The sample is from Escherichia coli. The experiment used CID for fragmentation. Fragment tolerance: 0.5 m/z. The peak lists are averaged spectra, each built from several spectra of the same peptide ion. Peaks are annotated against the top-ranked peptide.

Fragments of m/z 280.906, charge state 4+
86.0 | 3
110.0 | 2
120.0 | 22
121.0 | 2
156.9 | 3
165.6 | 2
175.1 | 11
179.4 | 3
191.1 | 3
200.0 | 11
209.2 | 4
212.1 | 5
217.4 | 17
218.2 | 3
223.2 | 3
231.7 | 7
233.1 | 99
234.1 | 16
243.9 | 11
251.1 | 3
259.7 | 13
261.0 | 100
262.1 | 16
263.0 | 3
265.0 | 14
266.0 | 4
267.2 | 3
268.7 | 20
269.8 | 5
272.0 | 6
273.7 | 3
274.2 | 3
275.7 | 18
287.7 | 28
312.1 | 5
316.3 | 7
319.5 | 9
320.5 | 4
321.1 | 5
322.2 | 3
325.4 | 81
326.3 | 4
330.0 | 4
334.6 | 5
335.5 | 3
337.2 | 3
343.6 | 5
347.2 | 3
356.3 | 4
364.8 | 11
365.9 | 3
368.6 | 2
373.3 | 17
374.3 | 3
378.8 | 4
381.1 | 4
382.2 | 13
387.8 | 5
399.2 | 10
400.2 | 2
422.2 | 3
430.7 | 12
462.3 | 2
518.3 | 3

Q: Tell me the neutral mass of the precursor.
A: 1119.595 Da, calculated as (m/z − 1.00728) × 4.

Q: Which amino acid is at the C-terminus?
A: The residue is arginine (R).

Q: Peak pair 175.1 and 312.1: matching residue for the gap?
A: Observed 137.0, residue mass 137.1, matched to histidine (H).

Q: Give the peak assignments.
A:
| m/z | ion |
|---|---|
| 175.1 | y1 +R |
| 312.1 | y2 +H |
| 399.2 | y3 +S |
| 268.7 | y4++ +H |
| 217.4 | y5+++ +L |
| 430.7 | y7++ +PN |
| 287.7 | y7+++ |
| 261.0 | b2 +FL |
| 373.3 | y6-H2O++ |
| 233.1 | a2 |
| 325.4 | y5++ or y8+++ |
| 382.2 | y6++ or y3-NH3 |
| 86.0 | L/I immonium |
| 110.0 | H immonium |
| 120.0 | F immonium |
| 400.2 | y3 M+1 |

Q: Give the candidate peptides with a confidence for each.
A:
1. FLPNLHSHR	very strong, 99%

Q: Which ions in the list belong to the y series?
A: y1, y2, y3, y4, y5 and y7.

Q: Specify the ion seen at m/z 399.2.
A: m/z 399.2 is assigned as y3, that is, the last 3 residues (SHR), charge 1+.

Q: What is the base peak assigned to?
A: That peak, m/z 261.0, is b2: the first 2 residues (FL), charge 1+.

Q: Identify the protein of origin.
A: Large ribosomal subunit protein bL28 (rpmB, P0A7M2), residues 29 to 37.